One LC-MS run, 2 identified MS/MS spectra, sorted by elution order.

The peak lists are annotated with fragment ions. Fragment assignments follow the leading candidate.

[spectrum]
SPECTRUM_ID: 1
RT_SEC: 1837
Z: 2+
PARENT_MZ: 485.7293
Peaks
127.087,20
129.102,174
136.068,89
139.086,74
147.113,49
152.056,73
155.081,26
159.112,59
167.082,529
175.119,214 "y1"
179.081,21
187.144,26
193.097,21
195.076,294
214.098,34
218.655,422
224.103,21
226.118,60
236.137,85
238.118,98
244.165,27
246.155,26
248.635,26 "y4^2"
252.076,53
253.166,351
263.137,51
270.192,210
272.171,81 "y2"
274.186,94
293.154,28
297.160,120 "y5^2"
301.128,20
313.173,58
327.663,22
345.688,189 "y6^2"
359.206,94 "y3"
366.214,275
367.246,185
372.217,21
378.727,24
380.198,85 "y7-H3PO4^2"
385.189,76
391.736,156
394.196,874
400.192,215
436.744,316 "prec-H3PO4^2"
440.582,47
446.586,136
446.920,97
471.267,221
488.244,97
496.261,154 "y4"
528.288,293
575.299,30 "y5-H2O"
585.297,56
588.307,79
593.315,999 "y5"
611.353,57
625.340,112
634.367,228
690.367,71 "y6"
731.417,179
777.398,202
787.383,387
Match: LS(+79.97)PPHSPR (confidence 0.98)
Modified residues: phosphorylation on S2 | Matched intensity: 25% | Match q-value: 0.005 | From protein: Rho guanine nucleotide exchange factor 2 (ARHGEF2, Q92974)

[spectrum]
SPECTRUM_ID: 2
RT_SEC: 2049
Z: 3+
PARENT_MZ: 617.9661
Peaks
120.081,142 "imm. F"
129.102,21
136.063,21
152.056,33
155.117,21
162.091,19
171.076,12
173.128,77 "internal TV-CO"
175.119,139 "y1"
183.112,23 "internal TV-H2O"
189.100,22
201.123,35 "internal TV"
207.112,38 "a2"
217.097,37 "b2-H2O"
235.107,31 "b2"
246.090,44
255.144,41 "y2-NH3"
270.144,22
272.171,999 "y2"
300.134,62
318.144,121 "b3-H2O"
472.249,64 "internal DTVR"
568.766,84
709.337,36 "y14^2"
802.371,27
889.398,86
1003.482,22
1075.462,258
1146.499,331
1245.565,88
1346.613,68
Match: FSTVAGESGSADTVRDPR (confidence 0.90)
Modified residues: none | Matched intensity: 59% | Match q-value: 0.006

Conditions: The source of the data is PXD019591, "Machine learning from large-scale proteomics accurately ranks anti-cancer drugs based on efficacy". The sample was obtained from Homo sapiens. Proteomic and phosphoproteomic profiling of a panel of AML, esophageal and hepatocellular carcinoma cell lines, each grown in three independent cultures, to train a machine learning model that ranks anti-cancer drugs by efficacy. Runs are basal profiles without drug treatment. The sample: material: cancer cell line. Digested with trypsin. For these measurements the instrument was Q Exactive Plus.